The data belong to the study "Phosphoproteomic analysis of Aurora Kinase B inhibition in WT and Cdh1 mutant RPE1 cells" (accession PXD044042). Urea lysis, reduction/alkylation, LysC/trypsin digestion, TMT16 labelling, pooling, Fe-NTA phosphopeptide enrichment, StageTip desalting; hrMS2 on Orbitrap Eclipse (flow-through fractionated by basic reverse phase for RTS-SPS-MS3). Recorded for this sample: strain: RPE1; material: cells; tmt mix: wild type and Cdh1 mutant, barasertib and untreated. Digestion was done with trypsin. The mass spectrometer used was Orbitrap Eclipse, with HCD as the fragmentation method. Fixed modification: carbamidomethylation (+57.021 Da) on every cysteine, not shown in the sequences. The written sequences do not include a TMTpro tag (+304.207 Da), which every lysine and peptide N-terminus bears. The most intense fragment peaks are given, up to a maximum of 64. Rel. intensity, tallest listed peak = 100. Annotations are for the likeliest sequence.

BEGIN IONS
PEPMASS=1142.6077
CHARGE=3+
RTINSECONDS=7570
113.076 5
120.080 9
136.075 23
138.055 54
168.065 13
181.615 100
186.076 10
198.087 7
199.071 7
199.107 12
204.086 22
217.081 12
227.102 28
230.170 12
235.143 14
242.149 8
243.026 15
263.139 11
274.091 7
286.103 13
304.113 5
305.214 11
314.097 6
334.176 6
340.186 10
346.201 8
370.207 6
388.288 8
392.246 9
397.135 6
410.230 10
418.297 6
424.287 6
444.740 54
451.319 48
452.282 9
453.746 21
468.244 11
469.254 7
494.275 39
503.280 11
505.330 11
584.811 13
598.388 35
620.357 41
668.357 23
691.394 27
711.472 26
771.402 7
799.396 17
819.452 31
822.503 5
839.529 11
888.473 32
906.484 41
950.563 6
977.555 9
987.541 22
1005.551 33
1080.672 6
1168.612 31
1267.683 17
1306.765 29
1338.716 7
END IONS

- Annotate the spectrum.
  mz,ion
451.319,y1 +K
598.388,y2 +F
711.472,y3 +L
839.529,y4 +Q
1080.672,y6 +LQ
1306.765,y8 +PE
392.246,b1 +S
505.330,b2 +L
620.357,b3 +D
691.394,b4 +A
819.452,b5 +Q
906.484,b6 +S
1005.551,b7 +V
1168.612,b8 +Y
1267.683,b9 +V
1338.716,b10 +A
822.503,y4-NH3
950.563,y5-NH3
888.473,b6-H2O
987.541,b7-H2O
977.555,a7
199.071,internal TD-H2O
199.107,internal PE-CO
217.081,internal TD
227.102,internal PE
235.143,internal VY-CO
242.149,internal LQ
263.139,internal VY
286.103,internal TDS-H2O
304.113,internal TDS
334.176,internal YVA
340.186,internal PEL
370.207,internal LQQ
468.244,internal PELQ
120.080,imm. F
136.075,imm. Y
305.214,whole tag

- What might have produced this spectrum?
  SLDAQSVYVATDSESYVPELQQLFK
Confidence: 99%